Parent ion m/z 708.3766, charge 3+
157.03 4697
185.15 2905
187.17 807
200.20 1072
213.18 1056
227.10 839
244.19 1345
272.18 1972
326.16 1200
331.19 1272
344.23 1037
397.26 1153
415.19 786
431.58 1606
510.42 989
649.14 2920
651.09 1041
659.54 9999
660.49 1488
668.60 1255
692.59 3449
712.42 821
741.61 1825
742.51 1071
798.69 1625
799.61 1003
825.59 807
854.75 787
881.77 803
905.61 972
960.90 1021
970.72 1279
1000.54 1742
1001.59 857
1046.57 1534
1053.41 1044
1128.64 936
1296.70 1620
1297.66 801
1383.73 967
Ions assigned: {"a2": 157.03, "b2": 185.15, "y2-NH3": 227.10, "y2": 244.19, "y3": 331.19, "b4-H2O": 397.26, "b4": 415.19, "b5-H2O": 510.42, "y12²⁺": 649.14, "b19³⁺": 659.54, "y13²⁺": 692.59, "y15²⁺": 798.69, "y16²⁺": 854.75, "y17²⁺": 905.61, "y9": 1000.54, "y9+i": 1001.59, "y10": 1128.64, "y12": 1296.70, "y12+i": 1297.66, "y13": 1383.73}
Best candidate: AIETLLVSPAKGSDC(cam)LHSPK - 0.99
Mods: carbamidomethylation on C15 | Theoretical neutral mass: 2122.1092 Da | Mass error: -0.6 ppm | Observed mass: 2122.108 Da | Stretches of unproven order: A1-I2, L6-V7, P9-A10, G12-H17

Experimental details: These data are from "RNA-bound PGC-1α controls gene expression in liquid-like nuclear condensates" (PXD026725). Taxonomy: Mus musculus. Cleaved with trypsin. Fragment tolerance: 0.5 m/z.